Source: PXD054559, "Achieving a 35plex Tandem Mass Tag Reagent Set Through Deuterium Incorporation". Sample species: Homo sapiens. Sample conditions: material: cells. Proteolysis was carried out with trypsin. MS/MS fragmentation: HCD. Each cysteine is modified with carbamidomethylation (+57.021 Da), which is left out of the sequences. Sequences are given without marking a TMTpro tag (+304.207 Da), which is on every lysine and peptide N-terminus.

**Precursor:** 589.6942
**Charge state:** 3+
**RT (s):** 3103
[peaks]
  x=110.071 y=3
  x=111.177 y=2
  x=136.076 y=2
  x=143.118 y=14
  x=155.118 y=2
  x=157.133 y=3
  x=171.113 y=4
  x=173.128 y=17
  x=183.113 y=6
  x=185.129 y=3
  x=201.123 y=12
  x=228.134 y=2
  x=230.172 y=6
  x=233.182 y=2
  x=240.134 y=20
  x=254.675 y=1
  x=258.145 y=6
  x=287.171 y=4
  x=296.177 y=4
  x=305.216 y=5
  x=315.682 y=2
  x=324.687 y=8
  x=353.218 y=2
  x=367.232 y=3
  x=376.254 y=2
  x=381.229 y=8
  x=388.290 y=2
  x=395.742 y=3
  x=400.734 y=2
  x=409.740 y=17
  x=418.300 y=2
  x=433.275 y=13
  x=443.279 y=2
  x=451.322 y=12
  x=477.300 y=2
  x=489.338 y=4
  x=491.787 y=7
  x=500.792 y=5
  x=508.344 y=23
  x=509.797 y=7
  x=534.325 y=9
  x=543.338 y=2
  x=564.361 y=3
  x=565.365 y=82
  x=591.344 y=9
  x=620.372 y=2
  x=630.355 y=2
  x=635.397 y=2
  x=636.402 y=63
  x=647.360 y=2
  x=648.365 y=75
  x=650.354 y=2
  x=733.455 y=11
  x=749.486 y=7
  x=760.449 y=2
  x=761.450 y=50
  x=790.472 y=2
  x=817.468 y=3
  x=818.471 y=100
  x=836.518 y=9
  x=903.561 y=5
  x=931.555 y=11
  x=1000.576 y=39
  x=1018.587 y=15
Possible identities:
1. QTGGLGISIAGGK [0.99]
Modified residues: only the fixed ones
Molecular formula: C65[13C]14H137N17[15N]4O23
Theoretical neutral mass: 1766.0547 Da
Error: +3.4 ppm
Matched intensity: 84%
Cleavages seen: 12 of 12
Protein: Protein scribble homolog (SCRIB, Q14160)
Protein's organism: Homo sapiens
Observed mass: 1766.061 Da
Fragment annotation: 143.118: internal GL-CO, 157.133: internal IA-CO, 171.113: internal GL, 173.128: internal IS-CO, 183.113: internal IS-H2O, 185.129: internal IA, 201.123: internal IS, 228.134: internal GGL, 240.134: internal GIS-H2O, 254.675: y2++, 258.145: internal GIS, 305.216: tag ion, 433.275: b1, 451.322: y1, 508.344: y2, 534.325: b2, 565.365: y3, 591.344: b3, 620.372: a4, 630.355: b4-H2O, 636.402: y4, 648.365: b4, 733.455: a5, 749.486: y5, 761.450: b5, 790.472: a6, 818.471: b6, 836.518: y6, 903.561: a7, 931.555: b7, 1000.576: b8-H2O, 1018.587: b8